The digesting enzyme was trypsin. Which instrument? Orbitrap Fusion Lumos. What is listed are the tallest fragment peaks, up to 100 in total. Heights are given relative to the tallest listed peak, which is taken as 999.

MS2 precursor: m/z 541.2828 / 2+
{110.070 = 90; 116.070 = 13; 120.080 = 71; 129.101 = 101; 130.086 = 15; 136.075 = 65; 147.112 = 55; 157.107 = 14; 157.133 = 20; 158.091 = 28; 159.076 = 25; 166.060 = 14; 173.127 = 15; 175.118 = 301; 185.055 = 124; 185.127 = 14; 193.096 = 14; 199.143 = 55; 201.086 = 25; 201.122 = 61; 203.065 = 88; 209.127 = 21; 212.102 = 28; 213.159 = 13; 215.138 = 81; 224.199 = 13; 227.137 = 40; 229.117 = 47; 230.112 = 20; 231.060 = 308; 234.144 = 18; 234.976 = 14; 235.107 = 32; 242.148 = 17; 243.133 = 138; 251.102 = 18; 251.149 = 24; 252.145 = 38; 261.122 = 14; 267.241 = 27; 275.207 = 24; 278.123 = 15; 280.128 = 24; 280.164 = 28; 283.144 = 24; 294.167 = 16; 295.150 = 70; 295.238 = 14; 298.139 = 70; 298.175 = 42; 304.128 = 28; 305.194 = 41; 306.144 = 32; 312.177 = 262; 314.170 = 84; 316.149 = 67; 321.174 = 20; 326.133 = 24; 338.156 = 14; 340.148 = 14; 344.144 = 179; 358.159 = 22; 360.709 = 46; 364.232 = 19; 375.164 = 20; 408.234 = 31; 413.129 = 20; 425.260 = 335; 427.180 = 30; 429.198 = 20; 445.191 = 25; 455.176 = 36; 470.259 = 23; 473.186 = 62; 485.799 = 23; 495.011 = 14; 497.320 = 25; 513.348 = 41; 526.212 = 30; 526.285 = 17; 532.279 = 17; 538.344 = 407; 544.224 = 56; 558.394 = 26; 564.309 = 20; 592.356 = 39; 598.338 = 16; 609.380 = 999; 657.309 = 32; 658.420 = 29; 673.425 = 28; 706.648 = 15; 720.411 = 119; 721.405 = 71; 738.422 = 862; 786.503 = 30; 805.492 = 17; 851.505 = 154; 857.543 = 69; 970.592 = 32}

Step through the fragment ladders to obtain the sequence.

The precursor is at m/z 541.2828, its charge is 2+, and its neutral mass is 1080.551 Da.

Starting from water plus a proton (19.018), the y series reads from the C-terminus:
y1 175.118: +156.100 = R
y2 312.177: +137.059 = H
y3 425.260: +113.083 = L/I
y4 538.344: +113.084 = L/I
y5 609.380: +71.036 = A
y6 738.422: +129.042 = E
y7 851.505: +113.083 = L/I
From the last y ion up to MH+: 230.05 = maybe D + D

Here is the b series, read from the N-terminus and starting from a proton (1.007):
b2 231.060: +230.053 = maybe D + D
b3 344.144: +113.084 = L/I
b4 473.186: +129.042 = E
b5 544.224: +71.038 = A
b6 657.309: +113.085 = L/I
From the last b ion to the whole peptide (MH+ - H2O): 406.24 = a stretch that the mass alone does not identify

Result: {230.053}LEALLHR, incomplete where a mass is shown. Leu and Ile weigh the same, so both are written L.

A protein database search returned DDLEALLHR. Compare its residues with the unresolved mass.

230.053: DD, 230.054 by calculation
Peptide mass: 1080.556 Da (calculated).

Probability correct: 99%
Labelled peaks: {"imm. H": 110.070, "y1-H2O": 157.107, "internal-AL-CO": 157.133, "y1-NH3": 158.091, "y1": 175.118, "internal-AL": 185.127, "internal-EA": 201.086, "internal-DL-CO": 201.122, "a2": 203.065, "internal-LE-CO": 215.138, "internal-DL": 229.117, "b2": 231.060, "internal-LE": 243.133, "internal-LH": 251.149, "y2-H2O": 294.167, "y2-NH3": 295.150, "y5^2+": 305.194, "y2": 312.177, "internal-LEA": 314.170, "a3": 316.149, "b3-H2O": 326.133, "internal-DLE-H2O": 340.148, "b3": 344.144, "internal-DLE": 358.159, "y6-H2O^2+": 360.709, "internal-LLH": 364.232, "y3-NH3": 408.234, "y3": 425.260, "internal-DLEA": 429.198, "a4": 445.191, "b4-H2O": 455.176, "b4": 473.186, "b5-H2O": 526.212, "prec-H2O^2+": 532.279, "y4": 538.344, "b5": 544.224, "y5-NH3": 592.356, "y5": 609.380, "b6": 657.309, "y6-H2O": 720.411, "y6": 738.422, "y7": 851.505}